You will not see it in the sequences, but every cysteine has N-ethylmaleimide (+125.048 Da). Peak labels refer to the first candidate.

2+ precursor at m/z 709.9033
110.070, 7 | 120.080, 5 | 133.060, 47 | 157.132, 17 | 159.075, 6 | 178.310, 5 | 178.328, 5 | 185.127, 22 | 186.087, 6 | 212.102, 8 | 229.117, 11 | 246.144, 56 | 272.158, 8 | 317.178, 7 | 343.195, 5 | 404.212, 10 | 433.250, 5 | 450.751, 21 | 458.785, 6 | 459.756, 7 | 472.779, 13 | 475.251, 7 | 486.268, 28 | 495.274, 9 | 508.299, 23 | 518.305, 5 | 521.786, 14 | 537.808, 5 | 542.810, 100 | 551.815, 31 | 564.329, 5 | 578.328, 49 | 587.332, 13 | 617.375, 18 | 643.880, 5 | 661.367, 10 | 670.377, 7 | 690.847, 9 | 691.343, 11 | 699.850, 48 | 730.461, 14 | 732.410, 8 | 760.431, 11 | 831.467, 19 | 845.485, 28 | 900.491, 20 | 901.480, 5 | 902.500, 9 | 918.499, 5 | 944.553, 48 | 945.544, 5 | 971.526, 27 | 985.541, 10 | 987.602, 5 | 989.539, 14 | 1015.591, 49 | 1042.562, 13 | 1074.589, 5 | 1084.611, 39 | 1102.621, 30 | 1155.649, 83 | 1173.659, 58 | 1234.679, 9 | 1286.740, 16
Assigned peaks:
m/z 133.06: y1 +N
m/z 246.14: y2 +L
m/z 317.18: y3 +A
m/z 404.21: y4 +S
m/z 475.25: y5 +A
m/z 1234.68: y12
m/z 185.13: b2 +IA
m/z 518.31: b5 +PVH
m/z 617.38: b6 +V
m/z 730.46: b7 +L
m/z 845.49: b8 +D
m/z 944.55: b9 +V
m/z 472.78: b9^2
m/z 1015.59: b10 +A
m/z 508.30: b10^2
m/z 1102.62: b11 +S
m/z 551.82: b11^2
m/z 1173.66: b12 +A
m/z 587.33: b12^2
m/z 1286.74: b13 +L
m/z 643.88: b13^2
m/z 229.12: y2-NH3
m/z 1084.61: b11-H2O
m/z 542.81: b11-H2O^2
m/z 1155.65: b12-H2O
m/z 578.33: b12-H2O^2
m/z 157.13: a2
m/z 159.08: int AS
m/z 272.16: int SAL
m/z 343.20: int ASAL
m/z 661.37: int PVHVLD
m/z 110.07: imm. H
Suggested sequence: IAPVHVLDVASALN (confidence 0.99)
Mods: none
Matched intensity: 70%
Cleavages seen: 10 of 13
Cleavage: one end was not made by the enzyme

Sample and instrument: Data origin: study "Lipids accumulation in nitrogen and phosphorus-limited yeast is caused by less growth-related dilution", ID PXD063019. Species listed for the study: Yarrowia lipolytica and Rhodotorula toruloides. Sample conditions: strain: IFO0880; material: cells; method: label-free data-dependent acquisition, Orbitrap Fusion Lumos. Enzymatic digestion was performed using trypsin. Fragmentation | HCD.